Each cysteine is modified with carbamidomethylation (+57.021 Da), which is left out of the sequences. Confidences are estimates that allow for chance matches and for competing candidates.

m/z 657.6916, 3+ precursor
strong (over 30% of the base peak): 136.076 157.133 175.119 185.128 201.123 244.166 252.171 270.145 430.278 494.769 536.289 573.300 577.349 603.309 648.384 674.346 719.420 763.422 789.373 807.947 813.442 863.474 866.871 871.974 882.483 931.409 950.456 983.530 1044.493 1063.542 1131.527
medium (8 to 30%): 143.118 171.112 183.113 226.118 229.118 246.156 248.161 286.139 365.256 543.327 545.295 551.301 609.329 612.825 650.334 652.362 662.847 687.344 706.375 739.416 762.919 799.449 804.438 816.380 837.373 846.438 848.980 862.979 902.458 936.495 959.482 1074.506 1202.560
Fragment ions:
y1 +R: 175.119
y4 +AAL: 430.278
y5 +F: 577.349
y6 +A: 648.384
y7 +A: 719.420
y8 +Y: 882.483
y9 +T: 983.530
y13 2+: 739.416
y14 2+ +H: 807.947
y15 2+ +Q: 871.974
y16 2+ +E: 936.495
b2 +VE: 229.118
b5 +QHR: 650.334
b6 +L: 763.422
b8 2+ +PQ: 494.769
b9 2+ +T: 545.295
y12-H2O 2+: 652.362
y15-H2O 2+: 862.979
b9-H2O 2+: 536.289
a2: 201.123
int(AL-CO): 157.133
int(AL): 185.128
int(PQ): 226.118
immonium Y: 136.076
y15-H2O 2+ M+1: 863.474
Proposed peptides:
1. VEQHRLPQTYAAFAALR	99%
Modified residues: none | Precursor mass error: +2.2 ppm | Intensity explained: 47% | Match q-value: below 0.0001 | Source protein: SnoaL-like domain-containing protein (FRAAL4464, Q0RHC3) | Location: 38-54 | Neutral mass: 1970.053 Da | Order not shown by the fragments: P7-Q8, A14-L16

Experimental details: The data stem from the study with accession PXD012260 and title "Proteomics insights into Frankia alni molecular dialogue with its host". The material is from Frankia alni ACN14a. Conditions of this sample: strain: ACN14a. The digesting enzyme was trypsin. The data come from Q Exactive.